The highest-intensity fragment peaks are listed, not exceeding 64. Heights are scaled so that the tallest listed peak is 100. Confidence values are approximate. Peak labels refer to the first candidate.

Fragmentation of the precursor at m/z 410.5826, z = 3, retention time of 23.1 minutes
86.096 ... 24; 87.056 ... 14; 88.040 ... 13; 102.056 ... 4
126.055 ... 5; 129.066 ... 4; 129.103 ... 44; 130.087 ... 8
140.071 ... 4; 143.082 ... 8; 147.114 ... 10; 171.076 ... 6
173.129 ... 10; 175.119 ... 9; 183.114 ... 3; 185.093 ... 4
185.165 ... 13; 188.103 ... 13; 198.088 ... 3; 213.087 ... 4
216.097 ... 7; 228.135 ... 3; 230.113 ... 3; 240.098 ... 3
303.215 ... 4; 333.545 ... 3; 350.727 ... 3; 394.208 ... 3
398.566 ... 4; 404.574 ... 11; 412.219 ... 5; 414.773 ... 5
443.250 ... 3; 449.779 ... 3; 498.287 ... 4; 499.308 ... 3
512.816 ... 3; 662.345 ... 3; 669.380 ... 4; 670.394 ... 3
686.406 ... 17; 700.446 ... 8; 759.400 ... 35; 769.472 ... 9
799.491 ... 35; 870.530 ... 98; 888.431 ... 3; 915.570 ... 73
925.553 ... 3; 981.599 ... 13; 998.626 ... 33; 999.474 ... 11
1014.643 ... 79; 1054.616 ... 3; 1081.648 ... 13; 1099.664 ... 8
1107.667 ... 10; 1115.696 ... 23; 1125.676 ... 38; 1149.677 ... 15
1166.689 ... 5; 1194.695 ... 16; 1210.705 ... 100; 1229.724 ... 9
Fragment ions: 86.10 (imm(L/I)) | 87.06 (a1) | 129.10 (y1-H2O) | 130.09 (y1-NH3) | 147.11 (y1) | 188.10 (a2) | 198.09 (b2-H2O) | 216.10 (b2) | 350.73 (y6²⁺) | 404.57 (precursor-H2O³⁺) | 414.77 (y7²⁺) | 449.78 (y8-NH3²⁺) | 499.31 (y9-NH3²⁺) | 700.45 (y6) | 799.49 (b7) | 915.57 (y8) | 1014.64 (y9) | 1115.70 (y10) | 1229.72 (precursor)
Possible identities:
#1 NTVSKIRGQVK 0.99
Precursor mass error: +0.7 ppm | Matched intensity: 40% | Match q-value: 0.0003 | Measured neutral mass: 1228.726 Da | Order not fixed by the main ion series: I6-R7, G8-V10

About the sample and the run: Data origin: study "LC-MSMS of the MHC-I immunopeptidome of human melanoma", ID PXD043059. Sample origin: Homo sapiens. The sample: extract: MHC class I immunoprecipitated peptides. No digest: the peptides were measured without adding a protease. The instrument used was orbitrap.